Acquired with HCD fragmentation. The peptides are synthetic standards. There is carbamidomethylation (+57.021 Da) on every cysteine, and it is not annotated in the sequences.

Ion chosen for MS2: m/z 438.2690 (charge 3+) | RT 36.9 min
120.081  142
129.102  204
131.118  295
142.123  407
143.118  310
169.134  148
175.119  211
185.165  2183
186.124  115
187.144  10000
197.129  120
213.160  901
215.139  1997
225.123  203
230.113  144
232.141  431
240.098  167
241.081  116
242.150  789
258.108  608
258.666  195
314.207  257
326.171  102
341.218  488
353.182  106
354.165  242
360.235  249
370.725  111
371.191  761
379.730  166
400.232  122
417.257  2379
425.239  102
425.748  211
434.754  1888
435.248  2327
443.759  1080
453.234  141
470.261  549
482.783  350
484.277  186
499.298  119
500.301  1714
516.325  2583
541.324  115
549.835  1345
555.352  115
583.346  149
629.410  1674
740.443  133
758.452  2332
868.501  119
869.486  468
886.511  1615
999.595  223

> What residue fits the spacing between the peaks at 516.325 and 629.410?
gap=113.085; residue=leucine or isoleucine (L/I); residue mass=113.084

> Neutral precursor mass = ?
1311.785 Da, calculated as (m/z − 1.00728) × 3.

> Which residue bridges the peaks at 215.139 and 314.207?
The match is valine (V): gap 99.068, residue mass 99.068.

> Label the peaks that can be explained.
y1+ at 175.119 | y2+ at 232.141 | y3+ at 360.235 | y4+ at 417.257 | y5+ at 516.325 | y5++ at 258.666 | y6+ at 629.410 | y7+ at 758.452 | y7++ at 379.730 | y8+ at 886.511 | y8++ at 443.759 | y9+ at 999.595 | y9++ at 500.301 | y10++ at 549.835 | b2+ at 215.139 | b3+ at 314.207 | b5+ at 555.352 | y4-NH3+ at 400.232 | y5-NH3+ at 499.298 | y7-H2O+ at 740.443 | y7-H2O++ at 370.725 | y8-H2O+ at 868.501 | y8-NH3+ at 869.486 | y8-H2O++ at 434.754 | y8-NH3++ at 435.248 | b2-H2O+ at 197.129 | a2+ at 187.144 | internal-IV-CO at 185.165 | internal-GK at 186.124 | internal-IV at 213.160 | internal-QE-CO at 230.113 | internal-QE-H2O at 240.098 | internal-LQ at 242.150 | internal-QE at 258.108 | internal-VLQ at 341.218 | internal-LQE-H2O at 353.182 | internal-LQE at 371.191 | internal-VLQE at 470.261 | internal-LQEI at 484.277

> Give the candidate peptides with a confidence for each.
TIVLQEIVGKGR
How sure: very strong

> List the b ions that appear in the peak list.
b2, b3 and b5.

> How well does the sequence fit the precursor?
m/z (calc) = 438.2698; error = -1.7 ppm.

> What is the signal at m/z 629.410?
At m/z 629.410 the ion is y6+, which denotes the last 6 residues (IVGKGR), charge 1+.